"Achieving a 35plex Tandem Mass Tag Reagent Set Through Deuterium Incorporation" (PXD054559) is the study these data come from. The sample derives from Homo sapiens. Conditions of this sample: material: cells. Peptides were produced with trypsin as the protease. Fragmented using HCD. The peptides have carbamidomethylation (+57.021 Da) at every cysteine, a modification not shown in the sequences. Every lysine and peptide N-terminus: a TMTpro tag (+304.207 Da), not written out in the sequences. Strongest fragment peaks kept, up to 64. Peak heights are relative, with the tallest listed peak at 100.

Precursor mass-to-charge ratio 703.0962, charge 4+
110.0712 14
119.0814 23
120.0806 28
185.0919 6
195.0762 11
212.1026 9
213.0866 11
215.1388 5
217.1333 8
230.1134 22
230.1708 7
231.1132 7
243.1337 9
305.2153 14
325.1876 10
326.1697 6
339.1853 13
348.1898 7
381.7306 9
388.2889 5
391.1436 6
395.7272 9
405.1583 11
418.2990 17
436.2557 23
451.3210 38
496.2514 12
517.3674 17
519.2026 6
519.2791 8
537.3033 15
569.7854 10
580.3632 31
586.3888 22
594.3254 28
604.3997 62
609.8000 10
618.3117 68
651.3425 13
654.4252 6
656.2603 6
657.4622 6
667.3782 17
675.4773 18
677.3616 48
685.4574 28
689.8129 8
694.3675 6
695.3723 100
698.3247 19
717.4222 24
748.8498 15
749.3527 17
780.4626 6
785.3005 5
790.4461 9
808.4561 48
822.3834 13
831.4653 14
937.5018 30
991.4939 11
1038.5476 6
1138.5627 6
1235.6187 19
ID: MTGTLETQFTCPFCNHEK - 99%
Modifications: only the fixed ones
Theoretical neutral mass: 2808.3530 Da
Precursor mass error: +0.9 ppm
Explained intensity: 69%
Bond coverage: 17 of 17
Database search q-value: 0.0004
Source protein: Transcription elongation factor 1 homolog (ELOF1, P60002)
Protein's organism: Homo sapiens
Observed mass: 2808.356 Da
Residues whose order the peaks leave open: none
Peak identities: immonium H = 110.0712 | immonium F = 120.0806 | int TQ-H2O = 212.1026 | int TL = 215.1388 | int TQ = 230.1134 | int LE = 243.1337 | cleaved tag = 305.2153 | int CPF = 405.1583 | b(1)+ = 436.2557 | y(1)+ = 451.3210 | y(5)++ = 496.2514 | int PFCN = 519.2026 | b(2)+ = 537.3033 | y(6)++ = 569.7854 | y(2)+ = 580.3632 | b(3)+ = 594.3254 | y(7)-NH3++ = 609.8000 | y(7)++ = 618.3117 | int PFCNH = 656.2603 | a(4)+ = 667.3782 | b(4)-H2O+ = 677.3616 | y(8)-NH3++ = 689.8129 | b(4)+ = 695.3723 | y(8)++ = 698.3247 | y(3)+ = 717.4222 | y(9)++ = 748.8498 | y(9)++ isotope = 749.3527 | a(5)+ = 780.4626 | int PFCNHE = 785.3005 | b(5)-H2O+ = 790.4461 | b(5)+ = 808.4561 | y(10)++ = 822.3834 | y(4)+ = 831.4653 | b(6)+ = 937.5018 | y(5)+ = 991.4939 | b(7)+ = 1038.5476 | y(6)+ = 1138.5627 | y(7)+ = 1235.6187